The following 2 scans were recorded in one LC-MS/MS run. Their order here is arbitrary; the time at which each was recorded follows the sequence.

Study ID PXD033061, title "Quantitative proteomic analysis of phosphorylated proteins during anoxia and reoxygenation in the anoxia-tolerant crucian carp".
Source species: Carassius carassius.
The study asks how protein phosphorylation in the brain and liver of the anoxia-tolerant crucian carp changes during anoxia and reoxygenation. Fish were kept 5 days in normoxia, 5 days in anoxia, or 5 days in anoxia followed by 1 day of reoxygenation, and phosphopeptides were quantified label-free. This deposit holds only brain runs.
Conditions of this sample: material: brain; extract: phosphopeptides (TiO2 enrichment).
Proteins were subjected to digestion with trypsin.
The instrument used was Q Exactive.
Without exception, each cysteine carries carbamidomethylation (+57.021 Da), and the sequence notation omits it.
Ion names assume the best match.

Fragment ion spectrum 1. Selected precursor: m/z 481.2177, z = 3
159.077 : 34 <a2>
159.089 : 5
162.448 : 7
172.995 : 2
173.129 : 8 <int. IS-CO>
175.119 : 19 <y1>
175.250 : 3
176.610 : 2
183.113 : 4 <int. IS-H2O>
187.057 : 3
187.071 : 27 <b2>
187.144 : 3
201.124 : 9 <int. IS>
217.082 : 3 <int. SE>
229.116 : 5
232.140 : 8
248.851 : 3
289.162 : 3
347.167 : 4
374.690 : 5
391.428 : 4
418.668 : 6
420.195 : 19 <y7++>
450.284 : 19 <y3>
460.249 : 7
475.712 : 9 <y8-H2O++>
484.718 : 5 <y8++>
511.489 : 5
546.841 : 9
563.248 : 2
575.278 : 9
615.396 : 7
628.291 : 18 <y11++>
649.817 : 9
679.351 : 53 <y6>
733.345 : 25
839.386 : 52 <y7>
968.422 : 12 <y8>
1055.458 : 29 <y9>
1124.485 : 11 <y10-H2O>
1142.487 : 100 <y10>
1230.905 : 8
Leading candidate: DAISSECGGDFKR
Confidence in the match: 85%
Close rivals: DALSSECGGDFKR, 10%
RT (min): 28.1

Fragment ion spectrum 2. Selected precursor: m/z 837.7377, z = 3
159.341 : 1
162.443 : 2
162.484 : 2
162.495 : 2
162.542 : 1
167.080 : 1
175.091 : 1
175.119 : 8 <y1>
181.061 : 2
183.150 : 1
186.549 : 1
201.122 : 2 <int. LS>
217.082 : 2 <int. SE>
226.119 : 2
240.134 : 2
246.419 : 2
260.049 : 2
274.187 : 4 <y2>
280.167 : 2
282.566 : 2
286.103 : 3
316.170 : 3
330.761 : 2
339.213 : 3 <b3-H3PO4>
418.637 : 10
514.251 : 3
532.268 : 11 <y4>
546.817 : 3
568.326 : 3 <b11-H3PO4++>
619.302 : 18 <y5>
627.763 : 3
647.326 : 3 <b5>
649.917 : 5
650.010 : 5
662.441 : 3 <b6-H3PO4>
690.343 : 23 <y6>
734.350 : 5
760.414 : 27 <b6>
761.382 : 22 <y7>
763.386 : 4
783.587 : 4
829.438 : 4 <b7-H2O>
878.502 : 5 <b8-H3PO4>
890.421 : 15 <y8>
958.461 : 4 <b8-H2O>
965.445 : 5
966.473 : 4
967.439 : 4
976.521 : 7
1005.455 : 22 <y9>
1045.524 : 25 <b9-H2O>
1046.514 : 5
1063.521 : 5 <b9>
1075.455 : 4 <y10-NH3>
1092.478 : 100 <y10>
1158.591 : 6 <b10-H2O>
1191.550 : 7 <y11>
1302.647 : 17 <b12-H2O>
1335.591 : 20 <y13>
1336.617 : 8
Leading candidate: RLS(+79.97)PLLSESLGSVSDEAASEEVR
Confidence in the match: 99%
Close rivals: none close
RT (min): 118.6